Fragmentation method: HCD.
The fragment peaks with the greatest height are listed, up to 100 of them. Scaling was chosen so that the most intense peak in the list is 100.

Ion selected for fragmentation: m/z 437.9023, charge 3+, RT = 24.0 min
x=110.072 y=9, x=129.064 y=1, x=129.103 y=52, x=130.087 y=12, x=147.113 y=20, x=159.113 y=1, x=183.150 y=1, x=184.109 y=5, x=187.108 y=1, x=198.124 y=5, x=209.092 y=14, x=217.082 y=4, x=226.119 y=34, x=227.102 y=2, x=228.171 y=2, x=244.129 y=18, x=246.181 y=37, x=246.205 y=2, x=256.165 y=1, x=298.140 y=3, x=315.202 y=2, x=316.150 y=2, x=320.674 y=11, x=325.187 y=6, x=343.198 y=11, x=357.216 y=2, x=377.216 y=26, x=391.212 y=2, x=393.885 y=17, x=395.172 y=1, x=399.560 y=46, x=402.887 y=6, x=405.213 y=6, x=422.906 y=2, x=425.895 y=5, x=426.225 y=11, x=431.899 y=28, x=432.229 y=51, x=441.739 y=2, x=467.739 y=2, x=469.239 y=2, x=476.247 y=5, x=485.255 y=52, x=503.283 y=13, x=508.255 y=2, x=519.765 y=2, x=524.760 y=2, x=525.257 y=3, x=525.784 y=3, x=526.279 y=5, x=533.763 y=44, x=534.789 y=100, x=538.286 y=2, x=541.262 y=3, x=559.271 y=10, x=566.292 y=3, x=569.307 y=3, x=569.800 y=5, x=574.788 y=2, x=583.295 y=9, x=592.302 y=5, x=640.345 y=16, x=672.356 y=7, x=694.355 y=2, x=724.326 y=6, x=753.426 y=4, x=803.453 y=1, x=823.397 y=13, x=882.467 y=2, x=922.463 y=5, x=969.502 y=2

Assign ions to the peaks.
[(147.113, "y1"), (246.181, "y2"), (503.283, "y4"), (640.345, "y5"), (320.674, "y5++"), (753.426, "y6"), (377.216, "y6++"), (882.467, "y7"), (441.739, "y7++"), (969.502, "y8"), (485.255, "y8++"), (534.789, "y9++"), (399.560, "y10+++"), (244.129, "b2"), (343.198, "b3"), (559.271, "b5"), (672.356, "b6"), (405.213, "b7++"), (469.239, "b8++"), (533.763, "b9++"), (583.295, "b10++"), (129.103, "y1-H2O"), (130.087, "y1-NH3"), (228.171, "y2-H2O"), (357.216, "y3-H2O"), (476.247, "y8-H2O++"), (525.784, "y9-H2O++"), (526.279, "y9-NH3++"), (226.119, "b2-H2O"), (227.102, "b2-NH3"), (325.187, "b3-H2O"), (541.262, "b5-H2O"), (524.760, "b9-H2O++"), (574.788, "b10-NH3++"), (315.202, "a3"), (431.899, "p-H2O+++"), (432.229, "p-NH3+++"), (159.113, "int(VS-CO)"), (187.108, "int(VS)"), (217.082, "int(SE)"), (298.140, "int(VSE-H2O)"), (316.150, "int(VSE)"), (508.255, "int(ELHQ)"), (110.072, "H immonium"), (525.257, "b9-H2O++ iso1")]

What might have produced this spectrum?
1) DKVSELHQEVK [firm]